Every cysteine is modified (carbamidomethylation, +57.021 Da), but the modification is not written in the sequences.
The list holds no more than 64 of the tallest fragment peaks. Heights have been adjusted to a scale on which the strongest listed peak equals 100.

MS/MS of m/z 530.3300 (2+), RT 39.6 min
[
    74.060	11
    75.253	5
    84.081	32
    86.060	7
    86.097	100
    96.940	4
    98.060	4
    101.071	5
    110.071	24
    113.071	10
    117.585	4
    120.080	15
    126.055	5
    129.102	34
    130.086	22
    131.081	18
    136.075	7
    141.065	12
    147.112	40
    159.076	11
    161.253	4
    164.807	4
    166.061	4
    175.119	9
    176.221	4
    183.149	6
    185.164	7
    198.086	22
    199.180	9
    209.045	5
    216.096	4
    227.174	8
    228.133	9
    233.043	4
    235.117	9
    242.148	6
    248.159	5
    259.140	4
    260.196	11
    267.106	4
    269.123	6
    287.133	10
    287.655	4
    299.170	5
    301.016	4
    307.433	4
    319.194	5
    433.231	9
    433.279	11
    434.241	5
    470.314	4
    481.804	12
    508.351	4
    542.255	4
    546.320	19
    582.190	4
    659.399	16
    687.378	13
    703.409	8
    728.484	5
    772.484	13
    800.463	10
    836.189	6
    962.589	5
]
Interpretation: PPHELILLK (confident, 99%)
Mods: none | Theoretical neutral mass: 1058.6488 Da | Share of listed intensity explained: 48% | Backbone bonds with an ion: 7 of 8 | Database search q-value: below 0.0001 | Protein: NADH-quinone oxidoreductase subunit F (nuoF, A0A0K2G7R9) | Residues: 2-10 | Organism: Nitrospira moscoviensis | Observed mass: 1058.645 Da | Stretches of unproven order: E4-L5
Interpreted peaks: imm K-NH3 84.081 | imm L/I 86.097 | imm H 110.071 | y1-H2O 129.102 | y1-NH3 130.086 | y1 147.112 | y2 260.196 | b5 2+ 287.655 | y7 2+ 433.279 | y8 2+ 481.804 | b6 687.378 | int PHELIL 703.409 | y6 728.484 | b7 800.463 | y8 962.589

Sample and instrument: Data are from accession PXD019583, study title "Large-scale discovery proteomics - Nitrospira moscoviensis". Sampled organism(s): Nitrospira moscoviensis. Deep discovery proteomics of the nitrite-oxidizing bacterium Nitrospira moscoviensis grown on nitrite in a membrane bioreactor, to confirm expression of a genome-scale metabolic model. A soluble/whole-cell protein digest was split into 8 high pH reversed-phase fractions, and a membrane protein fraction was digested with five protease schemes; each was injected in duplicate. Sample details: run type: fraction series; strain: M-1; genome: NZ_CP011801.1; material: cells; medium: NOB mineral salts medium with nitrite; setting: membrane bioreactor, steady state; extract: soluble protein fraction, high pH reversed-phase fractionated; fraction: high pH fraction 6. Cleavage enzyme: trypsin. For these measurements the instrument was Q Exactive.